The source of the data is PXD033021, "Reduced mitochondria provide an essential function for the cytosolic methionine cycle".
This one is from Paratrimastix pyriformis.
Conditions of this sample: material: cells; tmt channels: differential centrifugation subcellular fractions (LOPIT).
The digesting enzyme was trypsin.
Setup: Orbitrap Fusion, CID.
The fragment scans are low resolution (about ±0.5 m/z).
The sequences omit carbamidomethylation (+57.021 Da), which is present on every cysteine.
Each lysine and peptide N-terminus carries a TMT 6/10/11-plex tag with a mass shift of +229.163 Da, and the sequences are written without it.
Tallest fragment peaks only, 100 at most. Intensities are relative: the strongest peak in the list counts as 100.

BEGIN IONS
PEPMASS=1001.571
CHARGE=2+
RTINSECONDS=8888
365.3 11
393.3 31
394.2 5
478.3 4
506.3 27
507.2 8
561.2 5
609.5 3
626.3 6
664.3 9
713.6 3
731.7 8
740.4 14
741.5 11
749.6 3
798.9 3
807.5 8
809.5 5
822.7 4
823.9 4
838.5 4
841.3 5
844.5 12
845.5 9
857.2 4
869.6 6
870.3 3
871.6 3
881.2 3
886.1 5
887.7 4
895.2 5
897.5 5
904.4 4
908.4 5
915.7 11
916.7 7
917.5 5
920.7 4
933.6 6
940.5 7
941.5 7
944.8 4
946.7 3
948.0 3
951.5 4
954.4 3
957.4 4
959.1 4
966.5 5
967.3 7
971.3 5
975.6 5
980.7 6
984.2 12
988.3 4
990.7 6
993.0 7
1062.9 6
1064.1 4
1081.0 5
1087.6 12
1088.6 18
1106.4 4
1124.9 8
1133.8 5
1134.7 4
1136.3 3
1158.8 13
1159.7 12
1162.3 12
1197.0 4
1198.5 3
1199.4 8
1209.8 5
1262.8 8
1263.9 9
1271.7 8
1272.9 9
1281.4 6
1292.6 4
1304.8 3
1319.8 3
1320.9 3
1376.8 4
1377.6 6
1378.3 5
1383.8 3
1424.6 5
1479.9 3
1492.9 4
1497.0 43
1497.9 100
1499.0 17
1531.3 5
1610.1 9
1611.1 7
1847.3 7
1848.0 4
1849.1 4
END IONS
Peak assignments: y8 (740.4) | y9 +E (869.6) | y10 +A (940.5) | y11 +F (1087.6) | y12 +A (1158.8) | y13 +L (1271.7) | y15 +PQ (1497.0) | y16 +L (1610.1) | b1 +Y (393.3) | b2 +L (506.3) | b4 +PQ (731.7) | b5 +L (844.5) | b6 +A (915.7) | b8 +FA (1133.8) | b9 +E (1262.8) | b10 +G (1319.8) | b11 +G (1376.8) | y6-NH3 (609.5) | y15-NH3 (1479.9) | b4-H2O (713.6) | b6-H2O (897.5) | a1 (365.3) | a2 (478.3) | a6 (887.7) | b1 iso1 (394.2) | b2 iso1 (507.2) | b6 iso1 (916.7) | b8 iso1 (1134.7) | b10 iso1 (1320.9) | y16 iso1 (1611.1)
Likeliest peptide: YLPQLAFAEGGPGALLR (very high)
Modifications: only the fixed ones
Monoisotopic mass: 2001.1250 Da
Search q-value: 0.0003
Source protein: DExH-box ATP-dependent RNA helicase DExH14 (PAPYR_865, A0ABQ8UVX9)
Position in protein: 1974-1990
Organism: Paratrimastix pyriformis
Observed mass: 2001.127 Da
Order taken from the database: P3-Q4, P12-R17